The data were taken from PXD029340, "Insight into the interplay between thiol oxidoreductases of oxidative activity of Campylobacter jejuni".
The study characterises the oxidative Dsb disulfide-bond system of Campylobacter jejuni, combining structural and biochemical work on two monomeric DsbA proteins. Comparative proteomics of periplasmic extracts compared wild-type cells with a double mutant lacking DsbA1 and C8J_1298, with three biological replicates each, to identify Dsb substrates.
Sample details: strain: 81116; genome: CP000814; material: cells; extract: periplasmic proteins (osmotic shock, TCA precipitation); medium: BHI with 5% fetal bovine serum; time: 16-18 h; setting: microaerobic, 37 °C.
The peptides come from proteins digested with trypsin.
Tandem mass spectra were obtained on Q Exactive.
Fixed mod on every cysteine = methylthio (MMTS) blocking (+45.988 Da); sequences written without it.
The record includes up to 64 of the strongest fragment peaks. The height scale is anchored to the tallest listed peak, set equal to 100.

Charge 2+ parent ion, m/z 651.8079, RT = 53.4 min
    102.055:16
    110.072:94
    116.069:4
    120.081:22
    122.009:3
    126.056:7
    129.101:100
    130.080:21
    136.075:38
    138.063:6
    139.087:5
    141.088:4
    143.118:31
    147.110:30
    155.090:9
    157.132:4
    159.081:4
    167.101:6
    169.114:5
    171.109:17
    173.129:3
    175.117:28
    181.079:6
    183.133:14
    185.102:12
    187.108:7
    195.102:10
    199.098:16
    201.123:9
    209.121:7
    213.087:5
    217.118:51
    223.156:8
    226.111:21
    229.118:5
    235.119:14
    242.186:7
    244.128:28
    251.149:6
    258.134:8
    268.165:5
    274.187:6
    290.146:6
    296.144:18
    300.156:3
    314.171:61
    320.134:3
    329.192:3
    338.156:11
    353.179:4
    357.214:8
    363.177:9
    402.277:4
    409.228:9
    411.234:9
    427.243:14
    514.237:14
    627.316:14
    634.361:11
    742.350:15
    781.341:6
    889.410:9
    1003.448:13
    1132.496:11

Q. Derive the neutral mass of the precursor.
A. Computed: 1301.601 Da. Method: (m/z − 1.00728) × 2.

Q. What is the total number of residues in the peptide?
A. The peptide has 11 residues.

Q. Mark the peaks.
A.
  175.117 y1
  290.146 y2
  514.237 y4
  627.316 y5
  742.350 y6
  889.410 y7
  1003.448 y8
  1132.496 y9
  171.109 b2
  300.156 b3
  143.118 a2
  102.055 imm E
  110.072 imm H
  120.081 imm F

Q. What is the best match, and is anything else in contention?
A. AVENFDISHDR
How sure: confident

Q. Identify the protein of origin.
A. Aspartate ammonia-lyase (aspA, A0A5T2CP69), residues 28 to 38.

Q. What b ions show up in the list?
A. b2 and b3.